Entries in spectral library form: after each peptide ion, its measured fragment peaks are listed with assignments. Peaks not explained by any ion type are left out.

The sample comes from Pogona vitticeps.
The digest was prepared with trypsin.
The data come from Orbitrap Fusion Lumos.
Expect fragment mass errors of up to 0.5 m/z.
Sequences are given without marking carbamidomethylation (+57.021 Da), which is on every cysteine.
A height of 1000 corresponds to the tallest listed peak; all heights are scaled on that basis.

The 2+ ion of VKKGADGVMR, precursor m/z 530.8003
175.18 [29] y(1)
228.20 [127] b(2)
356.28 [39] b(3)
413.38 [26] b(4)
417.47 [630] y(8)^2
462.30 [151] y(4)
481.33 [382] y(9)^2
522.00 [137] precursor-H2O^2
577.24 [52] y(5)
599.40 [46] b(6)
648.36 [70] y(6)
705.35 [759] y(7)
816.49 [28] y(8)-NH3
833.42 [1000] y(8)
886.50 [28] b(9)
961.58 [25] y(9)
Probability: 99%

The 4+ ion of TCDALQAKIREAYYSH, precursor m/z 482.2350
156.16 [288] y(1)
243.14 [100] y(2)
347.14 [178] y(8)^3
493.75 [371] y(12)^3
517.55 [463] y(13)^3
520.00 [256] y(8)^2
555.90 [1000] y(14)^3
583.66 [267] y(9)^2
609.27 [999] y(15)^3
619.47 [542] y(10)^2
683.30 [410] y(11)^2
739.83 [168] y(12)^2
775.61 [255] y(13)^2
832.82 [131] y(14)^2
Probability: 99%